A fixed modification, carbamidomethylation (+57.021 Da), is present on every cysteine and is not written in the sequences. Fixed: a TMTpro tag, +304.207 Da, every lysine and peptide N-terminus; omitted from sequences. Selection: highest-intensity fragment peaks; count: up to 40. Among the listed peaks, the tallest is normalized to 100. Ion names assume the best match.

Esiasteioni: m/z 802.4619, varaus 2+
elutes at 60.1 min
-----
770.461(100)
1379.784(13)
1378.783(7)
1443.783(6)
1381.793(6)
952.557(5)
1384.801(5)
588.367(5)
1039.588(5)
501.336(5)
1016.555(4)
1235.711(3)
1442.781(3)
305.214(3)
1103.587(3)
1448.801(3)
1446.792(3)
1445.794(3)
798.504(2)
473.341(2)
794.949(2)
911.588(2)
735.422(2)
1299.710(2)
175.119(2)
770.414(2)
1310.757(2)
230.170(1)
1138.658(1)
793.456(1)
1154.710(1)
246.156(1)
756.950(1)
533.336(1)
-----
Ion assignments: y1 = 175.119, y2 = 246.156, tag ion = 305.214, a2 = 473.341, b2 = 501.336, b3 = 588.367, p-CH4SO²⁺ = 770.461, p-H2O²⁺ = 793.456, b5 = 798.504, b6 = 911.588, y10-CH4SO = 952.557, y10 = 1016.555, y11-CH4SO = 1039.588, y11 = 1103.587, y12-CH4SO = 1138.658, b9 = 1154.710
Possible peptides:
#1 PVSPLLTAAGM[Oxidation]AR (prob. 0.90)
Modifications: oxidation on M11
Elemental formula: C64[13C]7H123N17[15N]2O20S
Precursor error: +0.3 ppm
Explained intensity: 69%
Bond coverage: 7 of 12
Protein: Creatine kinase U-type, mitochondrial (Ckmt1, P30275)
Taxon: Mus musculus

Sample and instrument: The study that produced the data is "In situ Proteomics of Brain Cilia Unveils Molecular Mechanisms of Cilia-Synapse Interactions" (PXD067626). The sample is from Mus musculus. Sample conditions: extract: streptavidin-enriched biotinylated proteins; fraction: fraction 11. enzyme=trypsin. Frag. method: HCD.